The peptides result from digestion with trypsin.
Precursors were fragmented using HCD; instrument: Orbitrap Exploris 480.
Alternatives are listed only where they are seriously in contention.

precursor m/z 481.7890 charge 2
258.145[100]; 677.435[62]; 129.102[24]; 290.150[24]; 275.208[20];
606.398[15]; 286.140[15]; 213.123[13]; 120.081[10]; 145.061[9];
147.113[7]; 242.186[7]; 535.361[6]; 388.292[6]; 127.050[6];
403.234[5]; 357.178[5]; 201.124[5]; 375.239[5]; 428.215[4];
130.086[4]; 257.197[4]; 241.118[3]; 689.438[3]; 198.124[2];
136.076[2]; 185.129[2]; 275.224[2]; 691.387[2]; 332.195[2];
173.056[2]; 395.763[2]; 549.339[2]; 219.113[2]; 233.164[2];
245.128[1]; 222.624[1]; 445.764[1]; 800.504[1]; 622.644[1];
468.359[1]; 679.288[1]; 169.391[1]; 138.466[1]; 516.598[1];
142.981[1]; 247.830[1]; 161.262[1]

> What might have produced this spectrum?
[+57.0215]-DIAAFIKK
Reliability: highly likely
Alternative assignments: D[+57.0215]IAAFIKK, less likely

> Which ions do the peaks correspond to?
y1 = 147.113, y2 = 275.208, y3 = 388.292, y4 = 535.361, y5 = 606.398, y6 = 677.435, y7++ = 395.763, b1 = 173.056, b2 = 286.140, b3 = 357.178, b4 = 428.215, y1-H2O = 129.102, y1-NH3 = 130.086, y2-H2O = 257.197, a1 = 145.061, a2 = 258.145, internal-IA = 185.129, internal-AF = 219.113, internal-IK = 242.186, internal-AAF = 290.150, internal-AFI = 332.195, internal-IAAF = 403.234, imm(F) = 120.081

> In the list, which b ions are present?
b1, b2, b3 and b4.